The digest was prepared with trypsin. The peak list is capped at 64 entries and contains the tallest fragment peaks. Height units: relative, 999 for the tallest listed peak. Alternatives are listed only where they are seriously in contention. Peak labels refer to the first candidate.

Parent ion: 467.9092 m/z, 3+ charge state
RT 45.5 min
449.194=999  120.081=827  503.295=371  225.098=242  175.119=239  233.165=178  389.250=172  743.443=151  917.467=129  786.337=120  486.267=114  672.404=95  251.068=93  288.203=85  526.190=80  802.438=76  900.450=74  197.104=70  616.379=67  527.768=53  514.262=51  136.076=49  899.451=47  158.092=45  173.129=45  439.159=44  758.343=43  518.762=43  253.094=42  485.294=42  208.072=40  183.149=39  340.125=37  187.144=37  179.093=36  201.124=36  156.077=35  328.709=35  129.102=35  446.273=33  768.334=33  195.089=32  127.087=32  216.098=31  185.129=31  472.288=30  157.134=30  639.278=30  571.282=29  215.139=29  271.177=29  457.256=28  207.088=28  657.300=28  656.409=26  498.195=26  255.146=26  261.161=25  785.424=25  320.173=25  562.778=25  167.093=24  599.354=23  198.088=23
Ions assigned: y1 +R 175.119; y2 +I 288.203; y3 +T 389.250; y4 +N 503.295; y5 +I 616.379; y7 +GE 802.438; y8 +N[+0.9840] 917.467; y9 2+ +H 527.768; y10 2+ +S 571.282; b2 +FL 261.161; b6 657.300; b7 +E 786.337; y1-NH3 158.092; y2-NH3 271.177; y4-NH3 486.267; y5-NH3 599.354; y7-NH3 785.424; y8-H2O 899.451; y8-NH3 900.450; y9-H2O 2+ 518.762; y10-NH3 2+ 562.778; b7-H2O 768.334; a2 233.165; a7 758.343; internal-LS-CO 173.129; internal-TI-CO 187.144; internal-SH-CO 197.104; internal-NT-H2O 198.088; internal-LS 201.124; internal-SH-H2O 207.088; internal-TI 215.139; internal-NT 216.098; internal-SH 225.098; internal-HN[+0.9840] 253.094; internal-SHN[+0.9840] 340.125; internal-HN[+0.9840]GE 439.159; F immonium 120.081
Plausible peptides:
#1 FLSHN[+0.9840]GEINTIR | 99%
Calculated monoisotopic mass: 1400.7048 Da; Precursor mass error: +0.7 ppm; Cleavages seen: 10 of 11; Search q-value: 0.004; Observed mass: 1400.706 Da; Order not shown by the fragments: F1-L2